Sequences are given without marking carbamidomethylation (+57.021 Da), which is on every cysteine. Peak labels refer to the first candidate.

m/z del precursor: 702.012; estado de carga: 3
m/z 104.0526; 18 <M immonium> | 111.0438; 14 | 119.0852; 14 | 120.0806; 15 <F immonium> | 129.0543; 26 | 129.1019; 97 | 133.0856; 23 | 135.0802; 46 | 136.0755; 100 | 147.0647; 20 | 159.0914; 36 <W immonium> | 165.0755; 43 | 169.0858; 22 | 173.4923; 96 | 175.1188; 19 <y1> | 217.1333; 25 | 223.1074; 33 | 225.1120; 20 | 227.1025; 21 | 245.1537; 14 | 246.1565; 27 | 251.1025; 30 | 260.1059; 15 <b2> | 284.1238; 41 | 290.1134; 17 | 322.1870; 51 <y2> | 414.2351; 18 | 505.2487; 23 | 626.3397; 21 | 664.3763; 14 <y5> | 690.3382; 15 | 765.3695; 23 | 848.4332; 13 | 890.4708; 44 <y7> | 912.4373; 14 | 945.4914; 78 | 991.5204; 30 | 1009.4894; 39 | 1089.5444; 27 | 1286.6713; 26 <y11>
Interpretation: MQEDWKPADIPEVKDFR [90%]
Modified residues: none; Chemical formula: C94H142N24O29S; Calculated monoisotopic mass: 2103.0095 Da; Precursor neutral mass: 2103.014 Da; Residues whose order the peaks leave open: M1-Q2, E3-K6, P7-I10, P11-E12, V13-D15

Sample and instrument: Digest: trypsin. Instrument and fragmentation method: Orbitrap Fusion, HCD.